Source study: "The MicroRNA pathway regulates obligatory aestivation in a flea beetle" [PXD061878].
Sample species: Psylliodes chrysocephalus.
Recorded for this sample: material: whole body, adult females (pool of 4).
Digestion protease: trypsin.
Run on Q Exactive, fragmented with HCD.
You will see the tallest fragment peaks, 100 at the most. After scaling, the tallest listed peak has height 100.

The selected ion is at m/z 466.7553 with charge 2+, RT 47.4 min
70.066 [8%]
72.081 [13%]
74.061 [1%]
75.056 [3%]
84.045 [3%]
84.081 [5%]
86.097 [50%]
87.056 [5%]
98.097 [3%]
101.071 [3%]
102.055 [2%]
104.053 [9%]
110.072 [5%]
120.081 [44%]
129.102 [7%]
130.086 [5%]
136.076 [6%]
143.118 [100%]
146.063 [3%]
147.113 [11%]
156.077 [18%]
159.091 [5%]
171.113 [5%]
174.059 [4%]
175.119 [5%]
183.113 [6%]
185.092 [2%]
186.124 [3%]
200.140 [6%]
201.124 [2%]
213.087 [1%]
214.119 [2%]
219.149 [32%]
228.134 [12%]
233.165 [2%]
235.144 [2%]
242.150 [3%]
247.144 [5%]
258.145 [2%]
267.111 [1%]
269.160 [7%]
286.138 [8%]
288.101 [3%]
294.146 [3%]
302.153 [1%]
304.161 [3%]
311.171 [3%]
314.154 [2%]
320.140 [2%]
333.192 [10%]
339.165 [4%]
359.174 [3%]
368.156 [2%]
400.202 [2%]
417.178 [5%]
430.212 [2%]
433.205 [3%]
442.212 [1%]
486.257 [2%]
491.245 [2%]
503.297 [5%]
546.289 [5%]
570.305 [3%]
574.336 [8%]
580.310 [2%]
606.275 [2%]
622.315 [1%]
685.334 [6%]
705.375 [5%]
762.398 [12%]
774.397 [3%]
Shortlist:
* (cam)-LGMAGLWK (highly likely)
Mods: carbamidomethylation on the N-terminus
Calculated mass: 931.4950 Da
Error: +1.2 ppm
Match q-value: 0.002
From protein: Phosphate carrier protein, mitochondrial (PSYICH_LOCUS10492, A0A9P0CVK1)
Residues: 302-309
Taxon: Psylliodes chrysocephalus
Order not shown by the fragments: G5-L6
Identified fragments: 84.08 = immonium K-NH3, 86.10 = immonium L/I, 104.05 = immonium M, 129.10 = y(1)-H2O, 130.09 = y(1)-NH3, 143.12 = a(1), 147.11 = y(1), 159.09 = immonium W, 171.11 = b(1), 200.14 = a(2), 228.13 = b(2), 242.15 = int AGL, 333.19 = y(2), 359.17 = b(3), 430.21 = b(4), 503.30 = y(4), 574.34 = y(5), 705.38 = y(6), 762.40 = y(7)